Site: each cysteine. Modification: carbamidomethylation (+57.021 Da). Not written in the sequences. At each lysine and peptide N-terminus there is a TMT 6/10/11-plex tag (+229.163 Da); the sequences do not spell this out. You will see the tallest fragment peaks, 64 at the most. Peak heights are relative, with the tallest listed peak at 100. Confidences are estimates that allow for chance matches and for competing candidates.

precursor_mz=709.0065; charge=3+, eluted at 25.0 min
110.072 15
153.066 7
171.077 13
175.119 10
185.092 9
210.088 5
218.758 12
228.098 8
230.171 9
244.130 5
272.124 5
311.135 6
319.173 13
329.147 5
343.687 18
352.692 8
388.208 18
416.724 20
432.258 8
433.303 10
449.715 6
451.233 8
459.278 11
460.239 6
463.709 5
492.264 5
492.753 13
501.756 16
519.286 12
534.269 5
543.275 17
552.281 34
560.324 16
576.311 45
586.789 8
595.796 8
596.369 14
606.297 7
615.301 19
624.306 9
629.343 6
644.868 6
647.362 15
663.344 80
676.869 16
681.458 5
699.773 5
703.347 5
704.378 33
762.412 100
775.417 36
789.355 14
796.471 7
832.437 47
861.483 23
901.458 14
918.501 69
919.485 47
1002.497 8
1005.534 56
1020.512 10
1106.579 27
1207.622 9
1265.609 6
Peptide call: FDCHHCNESLYGK
ID confidence: very likely
Next best: n/a
Chemical formula: C86[13C]8H139N23[15N]2O27S2 | Mass error: +2.5 ppm | Bond coverage: 6 of 12 | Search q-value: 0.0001 | Protein match: Four and a half LIM domains protein 2 (Fhl2, O35115) | Residues whose order the peaks leave open: F1-D2, C3-H4, C6-E8, S9-L10, G12-K13
Annotation: 110.072 [Imm-H], 230.171 [intact tag], 433.303 [y2+], 463.709 [b5++], 492.264 [b2+], 596.369 [y3+], 624.306 [a3+], 699.773 [b9-H2O++], 789.355 [b4+], 796.471 [y5+]
Another precursor seems to contribute: SAATSGAGSTTSGVVSGSLGSR (3+, m/z 709.37): 175.119 [y1+], 319.173 [y3+], 432.258 [y4+], 459.278 [b3+], 519.286 [y5+], 560.324 [b4+], 576.311 [y6+], 663.344 [y7+], 704.378 [b6+], 762.412 [y8+], 775.417 [b7+], 832.437 [b8+], 918.501 [y10+], 1005.534 [y11+], 1020.512 [b10+], 1106.579 [y12+], 1207.622 [y13+], 1265.609 [b13+]

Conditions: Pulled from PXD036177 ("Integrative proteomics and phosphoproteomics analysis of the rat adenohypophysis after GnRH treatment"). The sample under study is from Rattus norvegicus. Cleavage enzyme: trypsin. Acquired on Q Exactive HF with HCD.